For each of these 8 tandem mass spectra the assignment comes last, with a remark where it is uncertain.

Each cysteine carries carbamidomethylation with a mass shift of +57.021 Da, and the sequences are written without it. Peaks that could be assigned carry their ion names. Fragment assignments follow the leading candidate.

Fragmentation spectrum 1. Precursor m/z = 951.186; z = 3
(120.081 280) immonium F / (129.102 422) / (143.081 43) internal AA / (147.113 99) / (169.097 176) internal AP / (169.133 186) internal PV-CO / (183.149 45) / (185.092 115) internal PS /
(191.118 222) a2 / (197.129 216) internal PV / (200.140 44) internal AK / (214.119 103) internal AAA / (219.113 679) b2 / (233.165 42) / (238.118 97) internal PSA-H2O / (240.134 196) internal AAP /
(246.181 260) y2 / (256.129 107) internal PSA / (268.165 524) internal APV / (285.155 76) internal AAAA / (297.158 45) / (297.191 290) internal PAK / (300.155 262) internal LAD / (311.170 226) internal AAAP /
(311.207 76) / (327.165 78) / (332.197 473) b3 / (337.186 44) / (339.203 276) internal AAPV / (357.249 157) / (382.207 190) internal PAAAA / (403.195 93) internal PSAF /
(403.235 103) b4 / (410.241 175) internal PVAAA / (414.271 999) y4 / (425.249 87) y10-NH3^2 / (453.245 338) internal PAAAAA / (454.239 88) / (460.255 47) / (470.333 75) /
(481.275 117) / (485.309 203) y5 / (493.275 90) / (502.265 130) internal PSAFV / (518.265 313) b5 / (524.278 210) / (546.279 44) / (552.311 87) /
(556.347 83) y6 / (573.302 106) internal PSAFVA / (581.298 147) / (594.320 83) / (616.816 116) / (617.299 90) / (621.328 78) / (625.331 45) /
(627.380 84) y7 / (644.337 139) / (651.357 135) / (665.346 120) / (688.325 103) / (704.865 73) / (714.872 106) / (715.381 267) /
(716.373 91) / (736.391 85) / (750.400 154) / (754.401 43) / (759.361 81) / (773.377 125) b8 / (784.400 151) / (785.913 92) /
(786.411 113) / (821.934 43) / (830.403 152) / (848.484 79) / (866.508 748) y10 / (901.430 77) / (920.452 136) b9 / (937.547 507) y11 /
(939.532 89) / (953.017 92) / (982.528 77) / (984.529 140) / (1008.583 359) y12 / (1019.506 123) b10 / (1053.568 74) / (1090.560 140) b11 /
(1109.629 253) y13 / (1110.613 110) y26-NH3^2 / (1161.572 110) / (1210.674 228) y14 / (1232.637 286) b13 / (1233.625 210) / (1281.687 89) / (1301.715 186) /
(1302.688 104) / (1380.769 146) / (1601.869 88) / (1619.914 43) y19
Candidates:
- AFLADPSAFVAAAPVAAATTAAPAAAAAPAKV: 0.99
Intensity explained: 65%

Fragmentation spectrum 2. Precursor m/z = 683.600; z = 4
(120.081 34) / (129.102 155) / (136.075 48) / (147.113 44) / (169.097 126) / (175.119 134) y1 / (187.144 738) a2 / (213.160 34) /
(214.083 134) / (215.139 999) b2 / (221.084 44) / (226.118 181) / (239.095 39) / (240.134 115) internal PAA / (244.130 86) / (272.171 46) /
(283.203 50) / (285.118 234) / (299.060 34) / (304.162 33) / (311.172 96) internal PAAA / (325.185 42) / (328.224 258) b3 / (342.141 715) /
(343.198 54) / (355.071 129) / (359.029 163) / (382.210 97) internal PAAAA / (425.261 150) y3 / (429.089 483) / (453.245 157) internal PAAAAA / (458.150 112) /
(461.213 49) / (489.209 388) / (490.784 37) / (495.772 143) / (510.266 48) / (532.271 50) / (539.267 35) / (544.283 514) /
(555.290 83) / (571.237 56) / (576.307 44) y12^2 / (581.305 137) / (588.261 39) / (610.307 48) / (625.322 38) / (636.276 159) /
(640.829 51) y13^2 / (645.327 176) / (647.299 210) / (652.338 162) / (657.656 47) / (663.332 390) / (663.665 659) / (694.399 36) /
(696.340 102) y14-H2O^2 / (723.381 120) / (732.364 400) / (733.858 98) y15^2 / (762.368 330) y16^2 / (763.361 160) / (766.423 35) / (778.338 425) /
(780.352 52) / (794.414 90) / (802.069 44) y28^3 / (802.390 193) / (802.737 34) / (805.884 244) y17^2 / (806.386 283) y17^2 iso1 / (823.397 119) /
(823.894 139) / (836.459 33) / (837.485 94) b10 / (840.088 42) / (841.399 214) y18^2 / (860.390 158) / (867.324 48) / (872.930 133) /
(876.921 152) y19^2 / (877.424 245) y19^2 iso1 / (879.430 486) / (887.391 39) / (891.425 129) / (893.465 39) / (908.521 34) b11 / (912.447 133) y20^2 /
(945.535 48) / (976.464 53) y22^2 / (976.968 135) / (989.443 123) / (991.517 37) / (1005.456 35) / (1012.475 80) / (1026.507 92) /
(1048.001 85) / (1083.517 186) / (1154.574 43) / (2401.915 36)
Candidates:
- TLLPAAAAAGAAAASGGEEGVGGAGGRDHLR: 0.90
Intensity explained: 32%

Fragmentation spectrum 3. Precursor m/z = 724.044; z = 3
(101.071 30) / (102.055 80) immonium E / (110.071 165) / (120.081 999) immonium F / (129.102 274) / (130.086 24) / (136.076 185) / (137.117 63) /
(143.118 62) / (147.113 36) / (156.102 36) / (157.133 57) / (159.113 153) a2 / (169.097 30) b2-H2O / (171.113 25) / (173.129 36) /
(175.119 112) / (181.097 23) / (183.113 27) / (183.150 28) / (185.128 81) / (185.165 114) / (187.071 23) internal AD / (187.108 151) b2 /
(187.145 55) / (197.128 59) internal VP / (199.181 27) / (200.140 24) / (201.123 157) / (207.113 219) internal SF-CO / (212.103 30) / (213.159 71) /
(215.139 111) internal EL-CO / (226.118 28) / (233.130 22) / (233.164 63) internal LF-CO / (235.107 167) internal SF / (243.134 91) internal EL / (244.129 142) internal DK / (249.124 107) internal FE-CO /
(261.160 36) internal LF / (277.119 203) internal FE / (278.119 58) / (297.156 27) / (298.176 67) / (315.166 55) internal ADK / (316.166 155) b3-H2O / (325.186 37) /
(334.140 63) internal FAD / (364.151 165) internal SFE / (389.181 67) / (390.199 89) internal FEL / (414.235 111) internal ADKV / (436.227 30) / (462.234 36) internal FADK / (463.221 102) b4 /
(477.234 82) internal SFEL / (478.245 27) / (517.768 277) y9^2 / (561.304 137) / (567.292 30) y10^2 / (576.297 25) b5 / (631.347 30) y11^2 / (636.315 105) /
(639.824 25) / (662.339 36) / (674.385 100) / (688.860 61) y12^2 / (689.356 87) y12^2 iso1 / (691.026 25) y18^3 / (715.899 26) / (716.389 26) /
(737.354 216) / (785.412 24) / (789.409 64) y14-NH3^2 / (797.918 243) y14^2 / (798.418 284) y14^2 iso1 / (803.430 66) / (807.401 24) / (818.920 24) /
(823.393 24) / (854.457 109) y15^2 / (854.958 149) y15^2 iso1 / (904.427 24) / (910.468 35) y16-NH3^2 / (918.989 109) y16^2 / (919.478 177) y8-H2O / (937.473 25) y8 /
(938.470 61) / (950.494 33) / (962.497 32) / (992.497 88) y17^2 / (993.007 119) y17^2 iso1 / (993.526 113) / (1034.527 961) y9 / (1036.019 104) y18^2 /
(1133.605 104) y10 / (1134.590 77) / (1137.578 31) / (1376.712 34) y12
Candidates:
- VSFELFADKVPKTAEN[+0.9840]FRA: 0.99
Intensity explained: 67%

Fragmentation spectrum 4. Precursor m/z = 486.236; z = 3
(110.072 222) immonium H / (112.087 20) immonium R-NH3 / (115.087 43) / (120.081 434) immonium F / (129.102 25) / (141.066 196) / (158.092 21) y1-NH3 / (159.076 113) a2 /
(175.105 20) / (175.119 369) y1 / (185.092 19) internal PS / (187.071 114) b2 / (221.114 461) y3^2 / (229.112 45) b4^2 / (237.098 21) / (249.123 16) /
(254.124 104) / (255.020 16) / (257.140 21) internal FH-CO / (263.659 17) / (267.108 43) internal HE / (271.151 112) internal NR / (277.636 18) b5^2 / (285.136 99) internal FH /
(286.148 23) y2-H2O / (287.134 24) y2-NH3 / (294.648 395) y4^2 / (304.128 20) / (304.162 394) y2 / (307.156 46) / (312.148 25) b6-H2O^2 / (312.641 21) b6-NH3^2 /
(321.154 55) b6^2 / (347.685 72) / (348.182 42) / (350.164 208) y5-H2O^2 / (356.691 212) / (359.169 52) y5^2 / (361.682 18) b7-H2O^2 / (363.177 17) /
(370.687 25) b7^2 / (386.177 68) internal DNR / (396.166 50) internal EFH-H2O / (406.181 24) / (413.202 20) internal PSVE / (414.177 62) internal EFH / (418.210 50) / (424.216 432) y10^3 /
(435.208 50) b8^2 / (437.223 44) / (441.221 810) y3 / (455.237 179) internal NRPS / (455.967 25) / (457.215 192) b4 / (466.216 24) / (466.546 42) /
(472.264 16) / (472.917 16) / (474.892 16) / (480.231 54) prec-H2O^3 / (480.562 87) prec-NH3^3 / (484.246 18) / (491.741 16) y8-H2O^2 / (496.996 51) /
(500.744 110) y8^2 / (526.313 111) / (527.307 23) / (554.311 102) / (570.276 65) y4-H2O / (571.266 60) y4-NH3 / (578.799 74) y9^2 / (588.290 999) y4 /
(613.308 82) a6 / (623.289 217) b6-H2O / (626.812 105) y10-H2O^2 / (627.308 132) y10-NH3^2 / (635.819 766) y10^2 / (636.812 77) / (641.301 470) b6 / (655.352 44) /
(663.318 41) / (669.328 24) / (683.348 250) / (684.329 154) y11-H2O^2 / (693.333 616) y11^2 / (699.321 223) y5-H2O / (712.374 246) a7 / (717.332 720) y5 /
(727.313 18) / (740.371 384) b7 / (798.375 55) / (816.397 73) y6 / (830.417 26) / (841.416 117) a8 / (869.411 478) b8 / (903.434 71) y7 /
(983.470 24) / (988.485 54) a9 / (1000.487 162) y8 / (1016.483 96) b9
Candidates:
- ADNRPSVEFHER: 0.99
Intensity explained: 86%

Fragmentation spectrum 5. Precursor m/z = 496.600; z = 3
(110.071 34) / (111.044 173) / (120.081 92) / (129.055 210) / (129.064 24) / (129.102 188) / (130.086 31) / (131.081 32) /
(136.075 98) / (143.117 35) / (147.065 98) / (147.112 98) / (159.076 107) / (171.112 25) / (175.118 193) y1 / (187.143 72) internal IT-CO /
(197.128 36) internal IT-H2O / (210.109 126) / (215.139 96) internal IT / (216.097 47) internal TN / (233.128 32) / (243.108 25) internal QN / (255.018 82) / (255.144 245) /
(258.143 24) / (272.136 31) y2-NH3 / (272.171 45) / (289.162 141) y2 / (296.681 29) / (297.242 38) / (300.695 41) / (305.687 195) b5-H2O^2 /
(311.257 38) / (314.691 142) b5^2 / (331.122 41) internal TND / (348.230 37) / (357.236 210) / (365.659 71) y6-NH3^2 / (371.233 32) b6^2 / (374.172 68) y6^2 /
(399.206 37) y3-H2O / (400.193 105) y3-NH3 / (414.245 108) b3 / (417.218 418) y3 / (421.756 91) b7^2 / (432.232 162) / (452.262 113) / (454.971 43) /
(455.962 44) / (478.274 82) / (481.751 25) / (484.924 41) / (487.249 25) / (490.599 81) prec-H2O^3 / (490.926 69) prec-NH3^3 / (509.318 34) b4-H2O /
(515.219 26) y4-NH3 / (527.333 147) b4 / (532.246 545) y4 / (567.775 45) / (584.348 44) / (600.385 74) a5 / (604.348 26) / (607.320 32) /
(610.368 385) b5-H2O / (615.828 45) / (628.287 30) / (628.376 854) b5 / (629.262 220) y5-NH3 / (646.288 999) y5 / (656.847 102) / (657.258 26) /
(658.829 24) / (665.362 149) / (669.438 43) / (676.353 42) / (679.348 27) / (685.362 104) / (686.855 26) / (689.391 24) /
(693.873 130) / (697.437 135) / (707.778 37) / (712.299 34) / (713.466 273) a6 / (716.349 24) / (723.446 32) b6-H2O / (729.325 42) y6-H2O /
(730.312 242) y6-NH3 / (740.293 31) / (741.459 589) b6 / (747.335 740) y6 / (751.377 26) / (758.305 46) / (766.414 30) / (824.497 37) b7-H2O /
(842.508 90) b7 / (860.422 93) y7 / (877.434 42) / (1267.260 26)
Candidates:
- [+43.0058]-KNKITITNDQNR: 0.60
- KNK[+43.0058]ITITNDQNR: 0.35
The doubt is over which residue is modified.

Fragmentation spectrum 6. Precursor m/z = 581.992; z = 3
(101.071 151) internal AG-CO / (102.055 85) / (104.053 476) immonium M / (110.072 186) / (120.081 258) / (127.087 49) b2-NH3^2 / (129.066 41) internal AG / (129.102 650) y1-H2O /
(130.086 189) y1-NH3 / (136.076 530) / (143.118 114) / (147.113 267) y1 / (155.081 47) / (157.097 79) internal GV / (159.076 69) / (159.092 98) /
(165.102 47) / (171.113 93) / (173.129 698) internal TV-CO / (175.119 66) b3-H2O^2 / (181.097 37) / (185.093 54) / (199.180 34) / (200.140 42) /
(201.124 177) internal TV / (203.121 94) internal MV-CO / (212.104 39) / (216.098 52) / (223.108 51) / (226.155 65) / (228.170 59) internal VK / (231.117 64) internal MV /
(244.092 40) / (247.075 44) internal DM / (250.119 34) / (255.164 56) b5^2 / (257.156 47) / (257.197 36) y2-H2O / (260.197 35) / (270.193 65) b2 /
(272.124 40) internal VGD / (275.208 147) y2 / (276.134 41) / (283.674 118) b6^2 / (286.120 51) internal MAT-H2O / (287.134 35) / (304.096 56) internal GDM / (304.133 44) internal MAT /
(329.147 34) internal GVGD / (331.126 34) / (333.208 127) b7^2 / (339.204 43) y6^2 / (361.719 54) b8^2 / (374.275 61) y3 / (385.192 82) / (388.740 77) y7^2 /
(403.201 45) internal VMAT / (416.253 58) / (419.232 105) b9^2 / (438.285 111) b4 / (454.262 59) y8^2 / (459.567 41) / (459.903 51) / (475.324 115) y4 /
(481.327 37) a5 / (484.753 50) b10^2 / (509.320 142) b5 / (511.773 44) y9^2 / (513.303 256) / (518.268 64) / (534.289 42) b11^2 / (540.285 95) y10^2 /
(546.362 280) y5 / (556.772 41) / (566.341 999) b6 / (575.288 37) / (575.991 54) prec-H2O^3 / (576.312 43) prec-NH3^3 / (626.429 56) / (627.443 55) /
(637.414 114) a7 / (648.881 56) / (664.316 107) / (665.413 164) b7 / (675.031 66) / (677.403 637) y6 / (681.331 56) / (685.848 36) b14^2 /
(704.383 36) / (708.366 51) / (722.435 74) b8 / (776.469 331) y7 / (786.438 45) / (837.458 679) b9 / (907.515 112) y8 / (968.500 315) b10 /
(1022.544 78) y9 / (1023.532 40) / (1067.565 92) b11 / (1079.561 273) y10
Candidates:
- RLPAAGVGDMVMATVKK: 0.99
Intensity explained: 73%

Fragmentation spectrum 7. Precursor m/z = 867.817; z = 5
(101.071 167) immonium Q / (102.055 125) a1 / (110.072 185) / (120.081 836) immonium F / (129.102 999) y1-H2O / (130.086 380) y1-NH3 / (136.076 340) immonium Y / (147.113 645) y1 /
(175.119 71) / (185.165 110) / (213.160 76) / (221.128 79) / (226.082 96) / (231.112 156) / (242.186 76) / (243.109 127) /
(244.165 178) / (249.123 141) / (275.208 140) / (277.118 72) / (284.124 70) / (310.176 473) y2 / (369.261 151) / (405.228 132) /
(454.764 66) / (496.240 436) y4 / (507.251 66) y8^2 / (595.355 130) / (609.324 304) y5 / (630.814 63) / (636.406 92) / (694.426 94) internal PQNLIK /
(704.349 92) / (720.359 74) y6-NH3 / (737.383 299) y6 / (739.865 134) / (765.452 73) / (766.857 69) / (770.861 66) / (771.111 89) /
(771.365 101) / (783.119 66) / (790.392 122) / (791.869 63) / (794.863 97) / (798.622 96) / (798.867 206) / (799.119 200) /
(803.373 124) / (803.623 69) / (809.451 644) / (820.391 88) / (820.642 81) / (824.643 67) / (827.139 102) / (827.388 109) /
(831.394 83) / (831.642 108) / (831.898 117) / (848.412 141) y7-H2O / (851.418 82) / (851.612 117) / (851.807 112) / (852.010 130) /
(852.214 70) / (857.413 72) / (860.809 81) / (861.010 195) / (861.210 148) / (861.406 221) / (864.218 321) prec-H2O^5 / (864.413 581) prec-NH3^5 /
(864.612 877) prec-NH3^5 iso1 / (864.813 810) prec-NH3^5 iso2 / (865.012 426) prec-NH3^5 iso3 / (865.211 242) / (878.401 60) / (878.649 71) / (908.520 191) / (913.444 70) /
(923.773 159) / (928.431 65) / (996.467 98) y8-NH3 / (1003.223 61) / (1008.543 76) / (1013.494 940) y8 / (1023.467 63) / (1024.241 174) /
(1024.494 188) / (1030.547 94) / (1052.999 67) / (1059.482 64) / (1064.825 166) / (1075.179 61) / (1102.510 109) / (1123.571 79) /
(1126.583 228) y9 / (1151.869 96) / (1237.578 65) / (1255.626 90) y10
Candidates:
- ECYAKVFDEFKPLVEEPQNLIKQNCELFEQLGEYK: 0.60

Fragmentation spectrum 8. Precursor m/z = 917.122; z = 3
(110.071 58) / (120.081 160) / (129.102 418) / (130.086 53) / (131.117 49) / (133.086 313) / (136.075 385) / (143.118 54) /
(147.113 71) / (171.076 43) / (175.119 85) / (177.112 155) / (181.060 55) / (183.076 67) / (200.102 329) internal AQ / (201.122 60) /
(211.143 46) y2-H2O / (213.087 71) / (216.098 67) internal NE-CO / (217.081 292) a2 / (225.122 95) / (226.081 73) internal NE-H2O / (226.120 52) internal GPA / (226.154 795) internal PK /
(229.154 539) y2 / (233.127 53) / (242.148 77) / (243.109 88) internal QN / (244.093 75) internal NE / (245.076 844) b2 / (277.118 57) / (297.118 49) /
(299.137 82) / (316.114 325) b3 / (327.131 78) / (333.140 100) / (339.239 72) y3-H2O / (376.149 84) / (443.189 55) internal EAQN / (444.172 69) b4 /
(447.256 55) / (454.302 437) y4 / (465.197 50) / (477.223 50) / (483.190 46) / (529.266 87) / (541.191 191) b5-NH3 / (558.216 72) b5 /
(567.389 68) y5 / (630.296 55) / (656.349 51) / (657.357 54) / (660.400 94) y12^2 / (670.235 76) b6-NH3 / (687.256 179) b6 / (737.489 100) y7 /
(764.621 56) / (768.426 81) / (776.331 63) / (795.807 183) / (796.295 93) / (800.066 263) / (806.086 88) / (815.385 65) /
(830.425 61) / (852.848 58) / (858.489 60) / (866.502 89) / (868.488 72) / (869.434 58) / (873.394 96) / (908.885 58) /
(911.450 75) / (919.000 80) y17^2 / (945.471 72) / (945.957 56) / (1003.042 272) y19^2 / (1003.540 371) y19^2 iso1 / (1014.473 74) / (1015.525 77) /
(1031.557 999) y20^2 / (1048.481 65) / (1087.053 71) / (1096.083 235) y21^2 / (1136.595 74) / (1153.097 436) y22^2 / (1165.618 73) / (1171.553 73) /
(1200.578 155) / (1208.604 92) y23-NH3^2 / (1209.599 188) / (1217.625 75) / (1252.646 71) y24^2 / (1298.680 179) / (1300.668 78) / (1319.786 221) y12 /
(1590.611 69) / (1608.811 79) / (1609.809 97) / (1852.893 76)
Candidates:
- DEAQNEGPATESEAPLKEDGLLPKPL selected as M+1: 0.90
Intensity explained: 55%

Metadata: This sample is of Homo sapiens origin. Note that fragmentation was by HCD.